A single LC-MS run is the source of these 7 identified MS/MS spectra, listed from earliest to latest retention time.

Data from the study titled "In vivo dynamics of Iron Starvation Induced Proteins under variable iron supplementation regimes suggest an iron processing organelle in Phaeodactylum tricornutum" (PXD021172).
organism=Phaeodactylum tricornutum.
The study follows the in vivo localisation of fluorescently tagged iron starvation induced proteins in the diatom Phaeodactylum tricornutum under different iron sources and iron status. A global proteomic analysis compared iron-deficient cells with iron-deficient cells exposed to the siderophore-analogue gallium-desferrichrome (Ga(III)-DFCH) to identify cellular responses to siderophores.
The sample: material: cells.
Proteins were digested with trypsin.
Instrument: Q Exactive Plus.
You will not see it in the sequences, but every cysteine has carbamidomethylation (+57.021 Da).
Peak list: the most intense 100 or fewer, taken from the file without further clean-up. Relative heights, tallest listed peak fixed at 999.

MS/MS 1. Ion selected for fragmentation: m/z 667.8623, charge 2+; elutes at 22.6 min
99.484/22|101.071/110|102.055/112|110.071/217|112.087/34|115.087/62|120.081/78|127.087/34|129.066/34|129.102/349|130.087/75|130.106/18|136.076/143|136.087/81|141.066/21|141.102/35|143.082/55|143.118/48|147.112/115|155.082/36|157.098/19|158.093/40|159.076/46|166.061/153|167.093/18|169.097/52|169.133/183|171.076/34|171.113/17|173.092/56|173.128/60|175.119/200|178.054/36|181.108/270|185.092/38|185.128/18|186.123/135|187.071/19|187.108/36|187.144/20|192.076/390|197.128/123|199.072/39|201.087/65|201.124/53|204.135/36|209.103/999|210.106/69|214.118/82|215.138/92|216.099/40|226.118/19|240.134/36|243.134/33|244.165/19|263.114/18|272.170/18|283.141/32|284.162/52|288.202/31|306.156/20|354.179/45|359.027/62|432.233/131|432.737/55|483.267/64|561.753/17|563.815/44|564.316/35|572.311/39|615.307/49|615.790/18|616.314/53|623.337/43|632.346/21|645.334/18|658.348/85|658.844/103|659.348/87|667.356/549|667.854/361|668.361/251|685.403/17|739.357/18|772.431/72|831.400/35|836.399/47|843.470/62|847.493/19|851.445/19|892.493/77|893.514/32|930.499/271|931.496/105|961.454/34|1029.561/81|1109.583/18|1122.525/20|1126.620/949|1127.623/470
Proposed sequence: AHPVSASLSGVGPR (prob. 99%)
Chemical formula: C57H95N19O18
Mass error: -0.1 ppm
Backbone bonds with an ion: 10 of 13
Protein: Mitochondrial carrier (PTTT1_LOCUS53234, A0A8J9X8P5)
Taxon: Phaeodactylum tricornutum
Observed mass: 1333.710 Da
Stretches of unproven order: S9-G12
Fragment ions: imm H at 110.071, imm R-NH3 at 112.087, internal GP-CO at 127.087, internal GV-CO at 129.102, internal GV-CO 13C at 130.106, internal SA-H2O at 141.066, internal GP at 155.082, internal GV at 157.098, y1-NH3 at 158.093, internal SA at 159.076, internal VS-H2O at 169.097, internal PV-CO at 169.133, internal SL-CO at 173.128, y1 at 175.119, a2 at 181.108, internal VS at 187.108, internal PV at 197.128, internal SL at 201.124, b2 at 209.103, b2 13C at 210.106, internal GVG at 214.118, y2 at 272.170, internal PVS at 284.162, b3 at 306.156, y12++ at 563.815, y12++ 13C at 564.316, y6 at 572.311, y13-H2O++ at 623.337, y13++ at 632.346, y7 at 685.403, y8 at 772.431, y9 at 843.470, y10 at 930.499, y10 13C at 931.496, y11 at 1029.561, y12-NH3 at 1109.583, y12 at 1126.620, y12 13C at 1127.623

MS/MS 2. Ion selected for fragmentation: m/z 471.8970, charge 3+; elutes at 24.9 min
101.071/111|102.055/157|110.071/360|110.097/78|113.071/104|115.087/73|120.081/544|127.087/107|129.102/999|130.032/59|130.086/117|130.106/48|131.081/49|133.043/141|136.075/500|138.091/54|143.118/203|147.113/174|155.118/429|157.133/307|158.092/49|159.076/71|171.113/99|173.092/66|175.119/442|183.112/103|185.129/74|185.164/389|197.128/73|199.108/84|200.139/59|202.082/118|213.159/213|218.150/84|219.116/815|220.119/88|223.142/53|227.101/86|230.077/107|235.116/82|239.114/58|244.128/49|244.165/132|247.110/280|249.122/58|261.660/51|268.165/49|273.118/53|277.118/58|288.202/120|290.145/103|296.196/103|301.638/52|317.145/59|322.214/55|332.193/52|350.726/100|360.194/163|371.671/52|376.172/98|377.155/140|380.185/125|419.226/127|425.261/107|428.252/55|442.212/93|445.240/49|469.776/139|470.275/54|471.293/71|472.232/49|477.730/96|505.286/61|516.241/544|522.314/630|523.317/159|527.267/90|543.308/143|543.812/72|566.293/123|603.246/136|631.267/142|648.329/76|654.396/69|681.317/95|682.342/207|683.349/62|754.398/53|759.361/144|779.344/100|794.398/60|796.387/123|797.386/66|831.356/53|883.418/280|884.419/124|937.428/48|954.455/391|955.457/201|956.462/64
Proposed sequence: QQHPELDFSNAK (prob. 99%)
Chemical formula: C61H92N18O21
Mass error: +0.5 ppm
Backbone bonds with an ion: 7 of 11
Protein: CS domain-containing protein (PTTT1_LOCUS4464, A0A8J9WZX5)
Taxon: Phaeodactylum tricornutum
Observed mass: 1412.669 Da
Stretches of unproven order: Q1-E5
Fragment ions: a1 at 101.071, imm E at 102.055, imm H at 110.071, imm F at 120.081, y1-H2O at 129.102, y1-NH3 at 130.086, y1-H2O 13C at 130.106, y1 at 147.113, y2-H2O at 200.139, y2 at 218.150, b2-H2O at 239.114, b5-H2O++ at 301.638, y3 at 332.193, b3-H2O at 376.172, b3-NH3 at 377.155, y4 at 419.226, y5 at 566.293, b5-NH3 at 603.246, y6 at 681.317, y7 at 794.398, b7-NH3 at 831.356

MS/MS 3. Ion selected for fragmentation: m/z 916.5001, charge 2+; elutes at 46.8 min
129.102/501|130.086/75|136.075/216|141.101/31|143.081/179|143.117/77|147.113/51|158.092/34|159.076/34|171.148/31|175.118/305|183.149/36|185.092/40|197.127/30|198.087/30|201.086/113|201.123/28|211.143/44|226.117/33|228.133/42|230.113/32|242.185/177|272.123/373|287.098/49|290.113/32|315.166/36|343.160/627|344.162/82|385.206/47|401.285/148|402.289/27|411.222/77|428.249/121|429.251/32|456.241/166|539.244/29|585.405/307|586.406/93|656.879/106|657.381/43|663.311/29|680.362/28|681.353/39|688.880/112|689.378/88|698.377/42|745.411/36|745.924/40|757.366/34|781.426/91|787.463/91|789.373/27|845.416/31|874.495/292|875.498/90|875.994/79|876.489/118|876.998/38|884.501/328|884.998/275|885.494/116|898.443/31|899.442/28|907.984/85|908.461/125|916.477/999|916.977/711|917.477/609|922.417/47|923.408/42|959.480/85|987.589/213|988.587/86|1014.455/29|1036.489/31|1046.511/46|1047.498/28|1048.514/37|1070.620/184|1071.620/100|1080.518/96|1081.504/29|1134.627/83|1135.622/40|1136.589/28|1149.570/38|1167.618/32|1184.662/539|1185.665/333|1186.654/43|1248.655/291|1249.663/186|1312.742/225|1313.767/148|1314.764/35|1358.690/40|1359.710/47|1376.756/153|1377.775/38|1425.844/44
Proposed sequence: AAEALKNM[+15.9949]LSSDAILIR (prob. 99%)
Chemical formula: C78H138N22O26S
Mass error: -0.9 ppm
Backbone bonds with an ion: 12 of 16
Protein: Cation-transporting P-type ATPase N-terminal domain-containing protein (PHATRDRAFT_23629, B7GCD8)
Taxon: Phaeodactylum tricornutum
Observed mass: 1830.986 Da
Stretches of unproven order: S11-D12, A13-I14
Fragment ions: b2 at 143.081, y1-NH3 at 158.092, y1 at 175.118, internal AE at 201.086, internal LS at 201.123, internal LK at 242.185, b3 at 272.123, a4 at 315.166, b4 at 343.160, b4 13C at 344.162, internal AEAL at 385.206, y3 at 401.285, y3 13C at 402.289, a5 at 428.249, a5 13C at 429.251, b5 at 456.241, y5 at 585.405, y5 13C at 586.406, y12-CH4SO++ at 656.879, y12-CH4SO++ 13C at 657.381, b7-NH3 at 681.353, y12++ at 688.880, y12++ 13C at 689.378, b7 at 698.377, y7 at 787.463, b8 at 845.416, y8 at 874.495, y8 13C at 875.498, precursor-CH4SO++ at 884.501, precursor-CH4SO++ 13C at 884.998, precursor-CH4SO++ 13C2 at 885.494, precursor-NH3++ at 907.984, y10-CH4SO at 1070.620, y10-CH4SO 13C at 1071.620, y11-CH4SO at 1184.662, y11-CH4SO 13C at 1185.665, y11 at 1248.655, y11 13C at 1249.663, y12 at 1376.756, y13-CH4SO at 1425.844

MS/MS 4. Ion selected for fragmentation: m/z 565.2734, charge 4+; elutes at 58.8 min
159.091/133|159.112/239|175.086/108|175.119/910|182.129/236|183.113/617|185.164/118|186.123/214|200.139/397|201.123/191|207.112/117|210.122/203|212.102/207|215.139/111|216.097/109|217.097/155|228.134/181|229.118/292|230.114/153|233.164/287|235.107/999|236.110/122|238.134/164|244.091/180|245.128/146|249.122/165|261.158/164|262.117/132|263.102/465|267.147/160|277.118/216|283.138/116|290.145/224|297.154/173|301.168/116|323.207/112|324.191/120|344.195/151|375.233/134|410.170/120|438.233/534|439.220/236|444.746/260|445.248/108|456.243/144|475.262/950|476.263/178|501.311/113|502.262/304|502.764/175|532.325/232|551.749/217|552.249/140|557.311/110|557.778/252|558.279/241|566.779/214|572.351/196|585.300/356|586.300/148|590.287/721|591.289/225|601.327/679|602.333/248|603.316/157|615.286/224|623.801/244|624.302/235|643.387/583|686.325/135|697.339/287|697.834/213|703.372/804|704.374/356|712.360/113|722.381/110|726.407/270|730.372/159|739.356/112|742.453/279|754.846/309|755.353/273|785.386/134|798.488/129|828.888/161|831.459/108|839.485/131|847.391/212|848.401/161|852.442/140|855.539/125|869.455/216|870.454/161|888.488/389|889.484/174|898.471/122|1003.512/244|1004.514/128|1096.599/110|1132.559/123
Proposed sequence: QVLDFFDFNEDGKIDGKDR (prob. 99%)
Chemical formula: C100H148N26O34
Mass error: -0.3 ppm
Backbone bonds with an ion: 15 of 18
Protein: EF-hand domain-containing protein (PHATRDRAFT_46364, B7G0Z2)
Taxon: Phaeodactylum tricornutum
Observed mass: 2257.064 Da
Stretches of unproven order: Q1-V2, L3-D4, G16-K17
Fragment ions: y4+++ at 159.091, y1 at 175.119, internal GK at 186.123, a2 at 200.139, internal LD-CO at 201.123, b2-H2O at 210.122, internal NE-CO at 216.097, b2 at 228.134, internal LD at 229.118, internal DF-CO at 235.107, internal DF-CO 13C at 236.110, y4++ at 238.134, internal NE at 244.091, internal FN at 262.117, internal DF at 263.102, y2 at 290.145, b3-H2O at 323.207, b3-NH3 at 324.191, internal DFF at 410.170, b4-H2O at 438.233, b4-NH3 at 439.220, y8++ at 444.746, y8++ 13C at 445.248, b4 at 456.243, y4 at 475.262, y4 13C at 476.263, y9++ at 502.262, y9++ 13C at 502.764, y10-H2O++ at 557.778, y10-H2O++ 13C at 558.279, b5-H2O at 585.300, b5-H2O 13C at 586.300, y5 at 590.287, y5 13C at 591.289, b5 at 603.316, y11-NH3++ at 615.286, y11++ at 623.801, y11++ 13C at 624.302, y12++ at 697.339, y12++ 13C at 697.834, y6 at 703.372, y6 13C at 704.374, y13++ at 754.846, y13++ 13C at 755.353, y7 at 831.459, b7-H2O at 847.391, b7-H2O 13C at 848.401, y8 at 888.488, y8 13C at 889.484, y9 at 1003.512, y9 13C at 1004.514, y10 at 1132.559

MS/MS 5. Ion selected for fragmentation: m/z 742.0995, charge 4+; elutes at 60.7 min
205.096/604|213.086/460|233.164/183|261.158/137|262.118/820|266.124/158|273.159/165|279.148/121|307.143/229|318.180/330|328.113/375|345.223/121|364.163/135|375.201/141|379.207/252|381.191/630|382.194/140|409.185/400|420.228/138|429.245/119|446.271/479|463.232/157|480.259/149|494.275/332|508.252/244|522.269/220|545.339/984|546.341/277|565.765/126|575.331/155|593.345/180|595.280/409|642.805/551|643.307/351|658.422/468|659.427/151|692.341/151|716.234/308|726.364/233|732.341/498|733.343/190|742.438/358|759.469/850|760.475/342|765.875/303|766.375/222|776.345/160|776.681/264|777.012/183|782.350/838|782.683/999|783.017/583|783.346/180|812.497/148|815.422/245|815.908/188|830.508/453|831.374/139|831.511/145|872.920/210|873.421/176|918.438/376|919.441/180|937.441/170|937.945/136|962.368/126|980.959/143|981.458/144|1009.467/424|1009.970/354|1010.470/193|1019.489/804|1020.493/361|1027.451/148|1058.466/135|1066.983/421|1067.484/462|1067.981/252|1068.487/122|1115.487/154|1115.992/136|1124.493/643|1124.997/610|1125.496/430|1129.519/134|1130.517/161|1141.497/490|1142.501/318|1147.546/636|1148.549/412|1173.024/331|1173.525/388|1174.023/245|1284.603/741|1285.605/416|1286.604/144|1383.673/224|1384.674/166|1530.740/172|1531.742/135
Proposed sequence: GFGFIVPDDGSEDVFVHQTSVHSEGFR (prob. 99%)
Chemical formula: C133H189N35O43
Mass error: +0.4 ppm
Backbone bonds with an ion: 21 of 26
Protein: CSD domain-containing protein (PTTT1_LOCUS14090, A0A8J9X2F9)
Taxon: Phaeodactylum tricornutum
Observed mass: 2964.369 Da
Stretches of unproven order: G1-F2, D13-V14, S20-V21, G25-R27
Fragment ions: b2 at 205.096, internal PD at 213.086, internal FI-CO at 233.164, internal FI at 261.158, b3 at 262.118, internal HQ at 266.124, internal GFI at 318.180, internal PDD at 328.113, y3 at 379.207, a4 at 381.191, a4 13C at 382.194, b4 at 409.185, a5 at 494.275, y4 at 508.252, b5 at 522.269, y10-NH3++ at 565.765, y5 at 595.280, y11++ at 642.805, y11++ 13C at 643.307, y12++ at 692.341, y6 at 732.341, y6 13C at 733.343, y13++ at 765.875, y13++ 13C at 766.375, y21+++ at 782.350, y21+++ 13C at 782.683, y21+++ 13C2 at 783.017, y21+++ 13C3 at 783.346, y15++ at 872.920, y15++ 13C at 873.421, y8 at 918.438, y8 13C at 919.441, y16++ at 937.441, y16++ 13C at 937.945, y17++ at 980.959, y17++ 13C at 981.458, y18++ at 1009.467, y18++ 13C at 1009.970, y18++ 13C2 at 1010.470, y9 at 1019.489, y9 13C at 1020.493, y19-NH3++ at 1058.466, y19++ at 1066.983, y19++ 13C at 1067.484, y19++ 13C2 at 1067.981, y19++ 13C3 at 1068.487, y20-H2O++ at 1115.487, y20-H2O++ 13C at 1115.992, y20++ at 1124.493, y20++ 13C at 1124.997, y20++ 13C2 at 1125.496, y10-NH3 at 1130.517, y10 at 1147.546, y10 13C at 1148.549, y21++ at 1173.024, y21++ 13C at 1173.525, y21++ 13C2 at 1174.023, y11 at 1284.603, y11 13C at 1285.605, y11 13C2 at 1286.604, y12 at 1383.673, y12 13C at 1384.674, y13 at 1530.740, y13 13C at 1531.742

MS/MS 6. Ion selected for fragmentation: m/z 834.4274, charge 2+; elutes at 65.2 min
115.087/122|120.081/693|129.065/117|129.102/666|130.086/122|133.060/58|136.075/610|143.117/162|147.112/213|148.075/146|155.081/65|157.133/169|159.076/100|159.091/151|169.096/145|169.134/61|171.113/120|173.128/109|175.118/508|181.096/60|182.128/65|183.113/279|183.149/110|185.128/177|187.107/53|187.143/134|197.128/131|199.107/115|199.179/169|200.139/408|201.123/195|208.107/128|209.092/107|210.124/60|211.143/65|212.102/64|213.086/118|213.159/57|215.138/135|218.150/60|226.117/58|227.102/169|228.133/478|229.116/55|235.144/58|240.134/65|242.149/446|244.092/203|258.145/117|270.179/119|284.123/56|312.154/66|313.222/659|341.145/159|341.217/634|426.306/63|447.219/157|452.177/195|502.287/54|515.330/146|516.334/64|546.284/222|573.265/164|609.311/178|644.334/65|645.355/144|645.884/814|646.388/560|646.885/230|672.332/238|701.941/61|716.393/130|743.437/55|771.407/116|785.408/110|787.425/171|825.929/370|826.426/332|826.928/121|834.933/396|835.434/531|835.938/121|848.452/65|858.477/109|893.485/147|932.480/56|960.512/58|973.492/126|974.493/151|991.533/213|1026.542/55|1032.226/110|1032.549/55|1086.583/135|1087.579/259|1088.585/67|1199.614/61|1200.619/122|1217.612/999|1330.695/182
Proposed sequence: QPDQILDDLDIVQR (prob. 90%)
Chemical formula: C71H118N20O26
Mass error: -7.4 ppm
Backbone bonds with an ion: 8 of 13
Protein: Uncharacterized protein (PHATRDRAFT_48895, B7G8S0)
Taxon: Phaeodactylum tricornutum
Observed mass: 1666.840 Da
Stretches of unproven order: Q1-P2, Q4-I5, L9-D10, I11-Q13
Fragment ions: y1 at 175.118, b2-H2O at 208.107, b2-NH3 at 209.092, b2 at 226.117, b3 at 341.145, b4-NH3 at 452.177, y4 at 515.330, y4 13C at 516.334, y6 at 743.437, y7 at 858.477, y8 at 973.492, y8 13C at 974.493, y9 at 1086.583

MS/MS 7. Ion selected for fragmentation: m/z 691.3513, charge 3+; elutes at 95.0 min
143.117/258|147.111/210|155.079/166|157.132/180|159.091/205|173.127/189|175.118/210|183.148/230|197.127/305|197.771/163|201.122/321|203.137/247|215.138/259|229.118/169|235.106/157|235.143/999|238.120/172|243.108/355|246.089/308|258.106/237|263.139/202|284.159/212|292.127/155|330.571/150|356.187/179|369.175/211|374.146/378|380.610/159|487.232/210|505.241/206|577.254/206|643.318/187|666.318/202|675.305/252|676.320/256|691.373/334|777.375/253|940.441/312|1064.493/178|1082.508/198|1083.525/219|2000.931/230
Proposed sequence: VYQEGVTYAAITSLMNQIA (prob. 90%)
Chemical formula: C92H146N22O30S
Mass error: +1.2 ppm
Backbone bonds with an ion: 7 of 18
Protein: Eukaryotic translation initiation factor 3 subunit K (PTTT1_LOCUS47683, A0A8J9X6L1)
Taxon: Phaeodactylum tricornutum
Observed mass: 2071.032 Da
Stretches of unproven order: V1-Y2, Q3-G5, I11-Q17, I18-A19
Fragment ions: y2 at 203.137, a2 at 235.143, b2 at 263.139, internal NQI at 356.187, internal MNQ at 374.146, internal LMNQ at 487.232, b5 at 577.254, b6 at 676.320, b7 at 777.375, b8 at 940.441, b10-H2O at 1064.493, b10 at 1082.508